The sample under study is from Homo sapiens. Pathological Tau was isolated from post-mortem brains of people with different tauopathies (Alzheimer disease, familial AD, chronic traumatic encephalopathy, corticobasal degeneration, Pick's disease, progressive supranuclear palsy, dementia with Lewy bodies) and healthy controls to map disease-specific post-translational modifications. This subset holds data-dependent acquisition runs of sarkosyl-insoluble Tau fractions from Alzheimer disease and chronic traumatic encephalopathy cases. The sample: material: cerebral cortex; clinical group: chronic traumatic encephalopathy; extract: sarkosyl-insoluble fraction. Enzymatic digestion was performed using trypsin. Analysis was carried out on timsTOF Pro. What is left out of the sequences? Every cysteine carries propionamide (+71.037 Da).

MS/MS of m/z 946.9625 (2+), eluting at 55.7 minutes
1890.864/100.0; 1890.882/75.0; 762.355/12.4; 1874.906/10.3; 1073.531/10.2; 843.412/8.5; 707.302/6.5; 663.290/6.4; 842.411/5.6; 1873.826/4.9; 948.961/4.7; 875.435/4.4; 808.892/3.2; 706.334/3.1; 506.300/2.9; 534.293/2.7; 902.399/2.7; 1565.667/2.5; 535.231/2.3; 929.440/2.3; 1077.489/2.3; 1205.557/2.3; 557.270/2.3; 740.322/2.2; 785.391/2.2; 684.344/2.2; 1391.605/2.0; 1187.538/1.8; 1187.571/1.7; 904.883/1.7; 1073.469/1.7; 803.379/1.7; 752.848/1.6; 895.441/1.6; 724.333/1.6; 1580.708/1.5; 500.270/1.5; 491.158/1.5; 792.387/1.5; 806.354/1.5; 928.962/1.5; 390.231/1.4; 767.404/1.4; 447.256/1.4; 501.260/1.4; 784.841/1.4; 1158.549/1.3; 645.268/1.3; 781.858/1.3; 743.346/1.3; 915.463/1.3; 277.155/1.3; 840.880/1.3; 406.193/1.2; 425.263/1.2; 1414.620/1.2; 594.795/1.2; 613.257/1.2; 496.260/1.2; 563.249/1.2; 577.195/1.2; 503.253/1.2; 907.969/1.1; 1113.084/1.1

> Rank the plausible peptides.
YLIGSGDNPTIVQEGCR
Confidence: firm, 99%

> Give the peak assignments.
277.155: b2+
390.231: b3+
406.193: y3+
447.256: b4+
534.293: b5+
535.231: y4+
645.268: y5-H2O+
663.290: y5+
706.334: b7+
743.346: y14-H2O++
762.355: y6+
808.892: y15++
875.435: y7+
1073.531: y9+
1187.571: y10+

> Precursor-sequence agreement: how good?
The calculated m/z is 946.9622, so the error is +0.3 ppm.

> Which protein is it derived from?
Ankyrin repeat and LEM domain-containing protein 2 (ANKLE2, Q86XL3), residues 335 to 351.

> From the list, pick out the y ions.
y3, y4, y5, y6, y7, y9, y10 and y15.

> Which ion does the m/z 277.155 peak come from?
The ion b2+ gives the peak at m/z 277.155; it corresponds to the first 2 residues (YL), charge 1+.